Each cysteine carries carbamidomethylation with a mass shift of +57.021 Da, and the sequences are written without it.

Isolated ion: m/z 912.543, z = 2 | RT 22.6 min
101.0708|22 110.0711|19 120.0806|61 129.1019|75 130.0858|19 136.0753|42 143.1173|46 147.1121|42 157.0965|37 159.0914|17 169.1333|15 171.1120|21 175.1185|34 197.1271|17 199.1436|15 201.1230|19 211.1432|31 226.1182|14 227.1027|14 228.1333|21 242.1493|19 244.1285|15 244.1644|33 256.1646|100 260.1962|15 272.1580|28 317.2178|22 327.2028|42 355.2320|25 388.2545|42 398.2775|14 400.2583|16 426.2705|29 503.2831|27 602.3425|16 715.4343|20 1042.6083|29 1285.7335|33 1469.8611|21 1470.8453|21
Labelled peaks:
256.1646 → b3
129.1019 → a2
143.1173 → int VA-CO
147.1121 → y1
388.2545 → y4
157.0965 → b2
1285.7335 → y12
1042.6083 → y10
426.2705 → b5
503.2831 → y5
355.2320 → b4
317.2178 → y3
1469.8611 → y14
171.1120 → int VA
715.4343 → y7
242.1493 → int AGL
130.0858 → y1-NH3
602.3425 → y6
260.1962 → y2
244.1285 → int DK
199.1436 → int VV
398.2775 → a5
Ranked matches: {"GVVVAIDKDIVLVDAGLK": "very strong, 99%"}
PTMs: none | Formula: C83H146N20O25 | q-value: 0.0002 | Measured neutral mass: 1823.071 Da

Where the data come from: The proteins were cleaved with trypsin. Acquisition details: instrument Q Exactive HF, fragmentation HCD.